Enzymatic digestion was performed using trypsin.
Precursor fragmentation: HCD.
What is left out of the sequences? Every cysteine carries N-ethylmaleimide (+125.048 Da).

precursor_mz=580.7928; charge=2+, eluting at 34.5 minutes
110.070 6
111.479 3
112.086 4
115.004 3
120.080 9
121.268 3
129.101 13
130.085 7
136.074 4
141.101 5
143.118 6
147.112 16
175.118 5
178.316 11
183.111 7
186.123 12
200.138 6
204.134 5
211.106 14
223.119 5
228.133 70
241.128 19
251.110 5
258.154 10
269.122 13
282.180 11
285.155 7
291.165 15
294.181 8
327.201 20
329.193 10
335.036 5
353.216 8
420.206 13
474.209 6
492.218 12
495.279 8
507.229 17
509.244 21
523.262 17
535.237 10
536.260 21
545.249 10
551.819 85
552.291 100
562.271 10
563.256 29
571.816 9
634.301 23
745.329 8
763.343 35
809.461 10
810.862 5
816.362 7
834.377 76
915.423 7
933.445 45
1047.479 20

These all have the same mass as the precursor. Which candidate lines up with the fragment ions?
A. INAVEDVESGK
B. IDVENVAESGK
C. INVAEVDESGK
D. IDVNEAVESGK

Candidate C. b and y ions that find a matching peak: 9 for A, 5 for B, 12 for C and 5 for D.

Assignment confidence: confident, 99%
Annotation:
- y1-H2O+, 129.10
- y1-NH3+, 130.09
- y1+, 147.11
- y2-H2O+, 186.12
- a2+, 200.14
- y2+, 204.13
- b2-NH3+, 211.11
- b2+, 228.13
- internal NVA, 285.16
- y3+, 291.17
- b3+, 327.20
- y4+, 420.21
- y5+, 535.24
- y6+, 634.30
- y7-H2O+, 745.33
- y7+, 763.34
- y8-H2O+, 816.36
- y8+, 834.38
- y9+, 933.45
- y10+, 1047.48